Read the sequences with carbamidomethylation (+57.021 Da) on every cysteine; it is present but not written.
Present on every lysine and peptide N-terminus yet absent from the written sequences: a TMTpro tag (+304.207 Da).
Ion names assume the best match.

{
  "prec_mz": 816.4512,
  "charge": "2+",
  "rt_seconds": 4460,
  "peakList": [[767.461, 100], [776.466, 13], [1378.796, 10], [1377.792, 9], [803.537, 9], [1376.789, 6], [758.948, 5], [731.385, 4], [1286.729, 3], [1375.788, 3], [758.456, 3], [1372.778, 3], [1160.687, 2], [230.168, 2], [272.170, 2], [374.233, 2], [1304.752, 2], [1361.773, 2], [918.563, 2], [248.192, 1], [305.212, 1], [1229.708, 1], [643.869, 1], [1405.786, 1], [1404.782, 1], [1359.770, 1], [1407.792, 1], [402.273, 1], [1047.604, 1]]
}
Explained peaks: 272.170 (y2 +PR) | 803.537 (y4 +VK) | 402.273 (y4 2+) | 918.563 (y5 +D) | 1047.604 (y6 +E) | 1160.687 (y7 +L) | 731.385 (b4-H3PO4) | 767.461 (precursor-H3PO4 2+) | 305.212 (cleaved tag)
Top hit: S(+79.97)LEDVKPR (0.90)
Modifications: phosphorylation on S1
Elemental formula: C56[13C]14H121N14[15N]4O23P
Theoretical neutral mass: 1630.8941 Da
Error: -3.8 ppm
Backbone bonds with an ion: 5 of 7
Order not fixed by the main ion series: V5-K6, P7-R8

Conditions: Sample conditions: fraction: 6. Proteolysis was carried out with trypsin. These are HCD spectra.